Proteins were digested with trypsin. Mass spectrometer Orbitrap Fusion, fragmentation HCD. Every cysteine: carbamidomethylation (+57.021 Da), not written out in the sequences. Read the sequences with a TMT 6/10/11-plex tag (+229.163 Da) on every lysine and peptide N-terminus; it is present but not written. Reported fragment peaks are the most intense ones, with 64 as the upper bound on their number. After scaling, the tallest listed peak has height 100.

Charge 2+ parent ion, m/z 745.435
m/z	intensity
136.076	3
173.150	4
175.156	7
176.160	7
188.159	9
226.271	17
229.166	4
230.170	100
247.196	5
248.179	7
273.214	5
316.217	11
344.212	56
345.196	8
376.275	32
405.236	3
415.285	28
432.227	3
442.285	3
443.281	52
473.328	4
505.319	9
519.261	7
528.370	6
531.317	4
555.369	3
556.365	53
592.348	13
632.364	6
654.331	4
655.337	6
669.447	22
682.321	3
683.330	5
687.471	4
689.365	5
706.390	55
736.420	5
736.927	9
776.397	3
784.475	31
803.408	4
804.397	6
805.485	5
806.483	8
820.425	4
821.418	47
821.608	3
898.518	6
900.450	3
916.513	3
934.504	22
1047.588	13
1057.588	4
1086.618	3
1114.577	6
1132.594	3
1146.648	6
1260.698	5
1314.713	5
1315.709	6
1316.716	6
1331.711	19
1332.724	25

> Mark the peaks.
230.170 (whole tag), 316.217 (a1), 344.212 (b1), 376.275 (y1), 415.285 (a2), 443.281 (b2), 505.319 (y2), 528.370 (a3), 556.365 (b3), 592.348 (y3), 669.447 (b4), 689.365 (y4-17), 706.390 (y4), 784.475 (b5), 803.408 (y5-18), 804.397 (y5-17), 821.418 (y5), 898.518 (b6), 934.504 (y6), 1047.588 (y7), 1146.648 (y8)

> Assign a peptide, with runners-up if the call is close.
NVLLN[Deamidated]NSEK
ID confidence: 0.99

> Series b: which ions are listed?
b1, b2, b3, b4, b5 and b6.